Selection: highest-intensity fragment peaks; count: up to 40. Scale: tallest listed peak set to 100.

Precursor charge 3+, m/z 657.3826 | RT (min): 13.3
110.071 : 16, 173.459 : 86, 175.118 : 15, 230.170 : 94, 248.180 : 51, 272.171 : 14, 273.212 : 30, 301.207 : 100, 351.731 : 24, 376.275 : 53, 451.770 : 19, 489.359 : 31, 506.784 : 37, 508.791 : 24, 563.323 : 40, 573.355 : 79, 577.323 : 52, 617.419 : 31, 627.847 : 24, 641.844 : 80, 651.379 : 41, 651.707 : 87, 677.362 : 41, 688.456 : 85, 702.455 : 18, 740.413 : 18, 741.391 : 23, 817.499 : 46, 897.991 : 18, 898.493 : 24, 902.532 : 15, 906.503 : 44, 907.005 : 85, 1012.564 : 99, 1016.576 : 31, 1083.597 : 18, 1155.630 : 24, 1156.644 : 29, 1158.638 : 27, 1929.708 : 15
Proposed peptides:
#1 [TMT6plex]-K[TMT6plex]DAENHEAQLK[TMT6plex]: 0.99
Molecular formula: C77[13C]12H147N20[15N]3O26
Error: +3.0 ppm
Share of listed intensity explained: 48%
Cleavages seen: 8 of 10
Protein: Nuclear migration protein nudC (NUDC, Q9Y266)
Position in protein: 123-133
Precursor neutral mass: 1969.126 Da
Assigned peaks:
| m/z | ion |
|---|---|
| 110.071 | H immonium |
| 230.170 | cleaved tag |
| 351.731 | b2²⁺ |
| 376.275 | y1 |
| 451.770 | b4²⁺ |
| 489.359 | y2 |
| 508.791 | b5²⁺ |
| 577.323 | b6²⁺ |
| 617.419 | y3 |
| 641.844 | b7²⁺ |
| 651.379 | precursor-H2O³⁺ |
| 651.707 | precursor-NH3³⁺ |
| 677.362 | b8²⁺ |
| 688.456 | y4 |
| 702.455 | b2 |
| 741.391 | b9²⁺ |
| 817.499 | y5 |
| 902.532 | b4 |
| 1016.576 | b5 |

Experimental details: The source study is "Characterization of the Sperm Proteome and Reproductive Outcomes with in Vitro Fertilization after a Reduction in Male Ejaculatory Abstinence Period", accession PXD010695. The sample was sourced from Homo sapiens. The sample: material: sperm from semen; clinical group: normal. For digestion, trypsin was used. Precursors were fragmented using HCD; instrument: Orbitrap Fusion.